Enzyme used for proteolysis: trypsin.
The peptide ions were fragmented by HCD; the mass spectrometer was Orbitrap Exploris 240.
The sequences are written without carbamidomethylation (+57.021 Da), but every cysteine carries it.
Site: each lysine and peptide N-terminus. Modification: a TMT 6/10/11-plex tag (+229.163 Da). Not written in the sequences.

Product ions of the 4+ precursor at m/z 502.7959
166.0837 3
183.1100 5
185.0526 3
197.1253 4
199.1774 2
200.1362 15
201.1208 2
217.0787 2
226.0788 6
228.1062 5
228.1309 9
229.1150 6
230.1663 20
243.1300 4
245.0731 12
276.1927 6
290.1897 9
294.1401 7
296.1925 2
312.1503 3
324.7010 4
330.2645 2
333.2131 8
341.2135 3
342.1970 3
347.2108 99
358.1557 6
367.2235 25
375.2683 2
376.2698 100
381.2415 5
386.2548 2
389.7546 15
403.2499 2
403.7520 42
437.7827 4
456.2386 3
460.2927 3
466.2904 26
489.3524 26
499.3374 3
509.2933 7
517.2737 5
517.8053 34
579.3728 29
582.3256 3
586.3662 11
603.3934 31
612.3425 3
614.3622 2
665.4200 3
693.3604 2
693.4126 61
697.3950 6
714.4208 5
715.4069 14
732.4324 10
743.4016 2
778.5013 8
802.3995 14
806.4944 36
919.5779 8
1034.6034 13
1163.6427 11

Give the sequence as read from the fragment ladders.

With m/z 502.7959 and charge 4+, the precursor has a neutral mass of 2007.154 Da.

y series, C-terminal residue first, counted from water plus a proton (19.018):
y1 376.2698: +357.2520 = K(+229.16)
y2 489.3524: +113.0826 = L/I
y3 603.3934: +114.0410 = N
y4 732.4324: +129.0390 = E
Intact peptide (MH+) less the final y ion: 1275.73 = a gap, left open

b ladder, read from the N-terminal end, beginning with a proton (1.007):
b1 367.2235: +366.2162 = H with the terminal +229.16
b2 466.2904: +99.0669 = V
b3 579.3728: +113.0824 = L/I
b4 693.4126: +114.0398 = N
b5 806.4944: +113.0818 = L/I
b6 919.5779: +113.0835 = L/I
b7 1034.6034: +115.0255 = D
b8 1163.6427: +129.0393 = E

b 1163.6427 plus y 732.4324 differs from the neutral mass plus two protons by 113.09 = L/I

The peptide matched here is HVLNLLDEIENIK; its mass is calculated as 2007.177 Da. Telling L from I takes more than these masses.

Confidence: high
Annotated peaks:
m/z 376.2698: y1
m/z 347.2108: b4(2+)
m/z 693.4126: b4
m/z 403.7520: b5(2+)
m/z 806.4944: b5
m/z 517.8053: b7(2+)
m/z 603.3934: y3
m/z 579.3728: b3
m/z 489.3524: y2
m/z 466.2904: b2
m/z 367.2235: b1
m/z 230.1663: intact tag
m/z 200.1362: int LN-28
m/z 1034.6034: b7
m/z 245.0731: int DE
m/z 1163.6427: b8
m/z 586.3662: y3-17
m/z 732.4324: y4
m/z 228.1309: int LN
m/z 290.1897: b3(2+)
m/z 778.5013: a5
m/z 919.5779: b6
m/z 509.2933: b7-17(2+)
m/z 358.1557: int LDE
m/z 229.1150: int LD
m/z 714.4208: y4-18
m/z 243.1300: int EI
m/z 342.1970: int LLD
m/z 582.3256: b8(2+)
m/z 460.2927: b6(2+)
m/z 456.2386: int NLLD
m/z 341.2135: int LNL
m/z 665.4200: a4
m/z 201.1208: int LD-28
m/z 217.0787: int DE-28